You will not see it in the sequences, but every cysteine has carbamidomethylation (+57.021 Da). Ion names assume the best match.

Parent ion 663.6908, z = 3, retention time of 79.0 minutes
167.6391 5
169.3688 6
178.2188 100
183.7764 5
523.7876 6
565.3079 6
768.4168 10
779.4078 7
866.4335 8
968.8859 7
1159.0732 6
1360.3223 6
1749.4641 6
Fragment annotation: y5 565.3079, b6 768.4168, y7 779.4078, y8 866.4335
Possible sequences:
1. FEHQLIK[GG]LSDVFGSVR (fairly high, 90%)
Modifications: a diglycine remnant of ubiquitin on K7 | Molecular formula: C90H141N25O26 | Calculated mass: 1988.0480 Da | Precursor error: +1.3 ppm | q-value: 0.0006 | Neutral mass: 1988.051 Da

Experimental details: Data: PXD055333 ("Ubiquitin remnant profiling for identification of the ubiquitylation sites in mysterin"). The biological material was derived from Homo sapiens. Sample conditions: strain: HEK293T; material: cells; extract: K-ε-GG ubiquitin remnant peptide enrichment. The peptides come from proteins digested with trypsin. The measurements used Orbitrap Fusion Lumos as the mass spectrometer and HCD for fragmentation.